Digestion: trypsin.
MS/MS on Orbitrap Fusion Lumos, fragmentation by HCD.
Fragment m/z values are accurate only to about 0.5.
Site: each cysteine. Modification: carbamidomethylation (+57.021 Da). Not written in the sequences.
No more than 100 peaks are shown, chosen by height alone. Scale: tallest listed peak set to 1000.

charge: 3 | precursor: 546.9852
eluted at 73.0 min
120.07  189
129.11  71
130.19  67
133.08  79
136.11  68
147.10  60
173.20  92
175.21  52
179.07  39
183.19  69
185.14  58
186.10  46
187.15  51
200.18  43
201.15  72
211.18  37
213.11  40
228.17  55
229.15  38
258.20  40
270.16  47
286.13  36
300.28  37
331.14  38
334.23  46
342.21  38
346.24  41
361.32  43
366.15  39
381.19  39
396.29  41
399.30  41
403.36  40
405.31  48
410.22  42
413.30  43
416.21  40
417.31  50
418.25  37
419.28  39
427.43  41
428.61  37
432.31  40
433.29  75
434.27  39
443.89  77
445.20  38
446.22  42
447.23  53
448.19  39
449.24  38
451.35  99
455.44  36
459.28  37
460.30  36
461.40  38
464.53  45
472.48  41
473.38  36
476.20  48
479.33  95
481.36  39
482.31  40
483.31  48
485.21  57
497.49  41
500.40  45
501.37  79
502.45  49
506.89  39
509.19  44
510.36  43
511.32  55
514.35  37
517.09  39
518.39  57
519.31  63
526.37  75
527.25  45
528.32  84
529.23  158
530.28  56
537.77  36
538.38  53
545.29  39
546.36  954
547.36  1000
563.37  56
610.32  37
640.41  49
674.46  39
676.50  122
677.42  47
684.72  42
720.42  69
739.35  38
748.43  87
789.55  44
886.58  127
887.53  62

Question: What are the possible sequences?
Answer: GGIGQINLPILSDLTK
Conf.: 99%
Alternative assignments: -

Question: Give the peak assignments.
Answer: 147.10 y1, 361.32 y3, 476.20 y4, 563.37 y5, 676.50 y6, 789.55 y7, 886.58 y8, 443.89 y8^2, 500.40 y9^2, 228.17 b3, 413.30 b5, 526.37 b6, 640.41 b7, 482.31 b10^2, 129.11 y1-18, 200.18 a3, 677.42 y6+i, 887.53 y8+i

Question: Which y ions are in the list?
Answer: y1, y3, y4, y5, y6, y7, y8 and y9.

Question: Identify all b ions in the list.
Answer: b3, b5, b6, b7 and b10.

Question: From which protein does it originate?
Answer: thioredoxin-dependent peroxiredoxin (A0A913YD01), residues 139 to 154 (other genes whose proteins hold it: 1).

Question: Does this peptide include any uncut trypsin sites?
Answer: It has none.